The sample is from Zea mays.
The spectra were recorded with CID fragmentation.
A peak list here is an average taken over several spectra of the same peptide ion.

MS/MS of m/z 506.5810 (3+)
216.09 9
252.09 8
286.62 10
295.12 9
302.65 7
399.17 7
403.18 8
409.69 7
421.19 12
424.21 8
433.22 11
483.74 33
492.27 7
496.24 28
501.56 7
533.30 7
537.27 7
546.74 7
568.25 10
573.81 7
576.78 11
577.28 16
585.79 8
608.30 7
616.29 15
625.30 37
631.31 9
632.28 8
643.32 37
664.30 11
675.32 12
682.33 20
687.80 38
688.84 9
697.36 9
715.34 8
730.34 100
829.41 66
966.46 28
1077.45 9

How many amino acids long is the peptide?
Residues: 13.

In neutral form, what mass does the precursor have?
1516.721 Da, calculated as (m/z − 1.00728) × 3.

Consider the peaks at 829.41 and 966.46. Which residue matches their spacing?
Observed difference: 137.05. Matching residue: histidine (H). Residue mass: 137.06.

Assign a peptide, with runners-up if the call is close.
GPNPWHVSFSYAR (confident, 99%)

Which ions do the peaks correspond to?
m/z 730.34: y6
m/z 829.41: y7
m/z 643.32: y5
m/z 625.30: y10^2+
m/z 483.74: y8^2+
m/z 496.24: y4
m/z 966.46: y8
m/z 682.33: y11^2+
m/z 616.29: y10-H2O^2+
m/z 421.19: int. PWH
m/z 576.78: y9^2+
m/z 632.28: int. PNPWH
m/z 252.09: b3-NH3
m/z 546.74: b10-NH3^2+

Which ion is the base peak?
The ion y6 gives the peak at m/z 730.34; it corresponds to the last 6 residues (SFSYAR), charge 1+.

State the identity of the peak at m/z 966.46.
m/z 966.46, ion y8, the last 8 residues (HVSFSYAR), charge 1+.